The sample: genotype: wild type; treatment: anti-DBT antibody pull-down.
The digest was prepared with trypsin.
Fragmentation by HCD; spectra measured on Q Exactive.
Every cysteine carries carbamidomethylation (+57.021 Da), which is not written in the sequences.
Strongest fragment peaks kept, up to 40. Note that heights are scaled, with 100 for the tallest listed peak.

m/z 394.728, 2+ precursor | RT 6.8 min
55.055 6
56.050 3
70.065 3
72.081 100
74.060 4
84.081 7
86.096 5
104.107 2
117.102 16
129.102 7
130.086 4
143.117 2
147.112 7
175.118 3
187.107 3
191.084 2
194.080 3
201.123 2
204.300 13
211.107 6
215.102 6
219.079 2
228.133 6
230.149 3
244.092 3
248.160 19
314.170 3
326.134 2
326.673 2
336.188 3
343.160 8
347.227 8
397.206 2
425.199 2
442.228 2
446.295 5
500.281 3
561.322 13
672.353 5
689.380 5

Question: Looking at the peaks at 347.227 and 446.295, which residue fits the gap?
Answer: Between the peaks lies a gap of 99.068, matching valine (V), for which the residue mass is 99.068.

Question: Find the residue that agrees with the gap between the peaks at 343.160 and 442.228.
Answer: The step is 99.068; valine (V) has residue mass 99.068 and matches it.

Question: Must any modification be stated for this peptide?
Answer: No.

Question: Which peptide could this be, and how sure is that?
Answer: VQDVVTK
Confidence: 99%
Competing matches: none close

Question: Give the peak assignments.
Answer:
72.081  imm(V)
74.060  imm(T)
84.081  imm(K-17)
129.102  y1-18
130.086  y1-17
147.112  y1
187.107  internal DV-28
201.123  internal VT
211.107  b2-17
215.102  internal DV
228.133  b2
230.149  y2-18
244.092  internal QD
248.160  y2
314.170  internal DVV
326.134  b3-17
336.188  y6-18^2
343.160  b3
347.227  y3
425.199  b4-17
442.228  b4
446.295  y4
561.322  y5
672.353  y6-17
689.380  y6

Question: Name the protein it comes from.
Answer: Heat shock protein 75 kDa, mitochondrial (Trap1, Q9CQN1), residues 272 to 278.

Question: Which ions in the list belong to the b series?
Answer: b2, b3 and b4.

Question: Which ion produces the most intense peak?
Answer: m/z 72.081 = imm(V); the immonium ion of valine.